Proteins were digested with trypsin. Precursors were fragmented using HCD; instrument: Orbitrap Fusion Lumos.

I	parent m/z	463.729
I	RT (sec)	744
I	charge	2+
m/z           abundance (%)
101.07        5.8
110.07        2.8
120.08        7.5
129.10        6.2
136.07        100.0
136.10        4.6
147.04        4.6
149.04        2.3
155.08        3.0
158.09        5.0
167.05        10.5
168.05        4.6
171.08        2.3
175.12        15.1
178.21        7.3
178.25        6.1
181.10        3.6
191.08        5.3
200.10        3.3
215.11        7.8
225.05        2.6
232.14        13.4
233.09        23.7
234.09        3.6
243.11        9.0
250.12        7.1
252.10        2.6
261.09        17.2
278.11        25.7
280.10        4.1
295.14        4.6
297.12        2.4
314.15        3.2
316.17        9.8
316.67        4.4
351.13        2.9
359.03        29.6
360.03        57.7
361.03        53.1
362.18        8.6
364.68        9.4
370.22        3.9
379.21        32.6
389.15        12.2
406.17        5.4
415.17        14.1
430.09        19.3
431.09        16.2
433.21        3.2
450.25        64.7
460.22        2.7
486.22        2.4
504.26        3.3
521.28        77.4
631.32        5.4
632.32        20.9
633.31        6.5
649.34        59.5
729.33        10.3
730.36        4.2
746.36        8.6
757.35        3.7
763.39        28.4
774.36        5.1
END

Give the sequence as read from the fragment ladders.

From precursor m/z 463.729 and charge 2+, the neutral mass comes to 925.443 Da.

y-ion series, C-terminus onward, starting at 19.018 (water plus a proton):
y1 175.12: +156.10 = R
y2 232.14: +57.02 = G
y3 379.21: +147.07 = F
y4 450.25: +71.04 = A
y5 521.28: +71.03 = A
y6 649.34: +128.06 = Q
y7 763.39: +114.05 = N
From the final y ion to the full peptide (MH+): 163.06 = Y

b ladder (N-terminus first), start = proton (1.007):
b2 278.11: +277.10 = a gap that may be N + Y (this step gives no order)
b3 406.17: +128.06 = Q

The peptide in the match is YNQAAFGR, at 925.441 Da by calculation.

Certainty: very strong, 99%
What each peak is:
  136.07 imm(Y)
  521.28 y5
  450.25 y4
  649.34 y6
  379.21 y3
  763.39 y7
  278.11 b2
  632.32 y6-17
  261.09 b2-17
  175.12 y1
  232.14 y2
  389.15 b3-17
  243.11 internal-NQ
  362.18 y3-17
  746.36 y7-17
  215.11 y2-17
  120.08 imm(F)
  250.12 a2
  101.07 imm(Q)
  406.17 b3
  158.09 y1-17
  200.10 internal-QA
  504.26 y5-17
  314.15 internal-NQA